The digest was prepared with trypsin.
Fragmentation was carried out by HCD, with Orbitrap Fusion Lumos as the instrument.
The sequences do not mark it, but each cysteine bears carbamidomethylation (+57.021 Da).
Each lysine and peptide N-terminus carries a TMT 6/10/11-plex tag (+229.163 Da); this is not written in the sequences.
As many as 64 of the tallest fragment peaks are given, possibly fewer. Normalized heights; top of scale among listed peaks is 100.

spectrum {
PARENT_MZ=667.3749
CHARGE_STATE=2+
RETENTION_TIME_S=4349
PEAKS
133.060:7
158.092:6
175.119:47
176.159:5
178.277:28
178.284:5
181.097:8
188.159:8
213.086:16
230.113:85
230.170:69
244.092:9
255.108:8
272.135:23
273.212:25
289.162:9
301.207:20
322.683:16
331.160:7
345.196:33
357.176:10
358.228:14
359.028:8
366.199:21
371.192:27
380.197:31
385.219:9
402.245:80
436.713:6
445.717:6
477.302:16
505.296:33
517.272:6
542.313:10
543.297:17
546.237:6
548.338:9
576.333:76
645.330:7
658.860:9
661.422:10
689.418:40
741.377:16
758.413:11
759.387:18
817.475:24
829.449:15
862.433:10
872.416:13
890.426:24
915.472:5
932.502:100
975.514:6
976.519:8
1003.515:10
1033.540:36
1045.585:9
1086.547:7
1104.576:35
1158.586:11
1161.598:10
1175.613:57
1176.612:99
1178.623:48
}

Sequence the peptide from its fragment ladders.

Precursor m/z = 667.3749, charge = 2+, neutral mass = 1332.735 Da.

y series, reading in from the C-terminus, initial value water plus a proton (19.018):
y1 175.119: +156.101 = R
y2 289.162: +114.043 = N
y3 402.245: +113.083 = L/I
y4 517.272: +115.027 = D
y5 645.330: +128.058 = Q
y6 758.413: +113.083 = L/I
y7 829.449: +71.036 = A
y8 976.519: +147.070 = F
y9 1033.540: +57.021 = G
Step from the final y ion to the whole peptide (MH+): 300.20 = A with the terminal +229.16

The b ions, taken from the N-terminus, build up from a proton (1.007):
b1 301.207: +300.200 = A with the terminal +229.16
b2 358.228: +57.021 = G
b3 505.296: +147.068 = F
b4 576.333: +71.037 = A
b5 689.418: +113.085 = L/I
b6 817.475: +128.057 = Q
b7 932.502: +115.027 = D
b8 1045.585: +113.083 = L/I
Beyond the last b ion, up to the whole peptide (MH+, less water): 270.15 = a gap consistent with N + R

This spectrum was matched to AGFALQDINR, which has a computed mass of 1332.735 Da. These steps cannot tell L from I.

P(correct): 0.99
Peak annotations: 158.092 y1-NH3; 175.119 y1; 230.170 tag ion; 244.092 internal QD; 272.135 y2-NH3; 273.212 a1; 289.162 y2; 301.207 b1; 357.176 internal LQD; 358.228 b2; 385.219 y3-NH3; 402.245 y3; 477.302 a3; 505.296 b3; 517.272 y4; 548.338 a4; 576.333 b4; 645.330 y5; 658.860 p-NH3++; 661.422 a5; 689.418 b5; 758.413 y6; 817.475 b6; 829.449 y7; 915.472 b7-NH3; 932.502 b7; 976.519 y8; 1033.540 y9; 1045.585 b8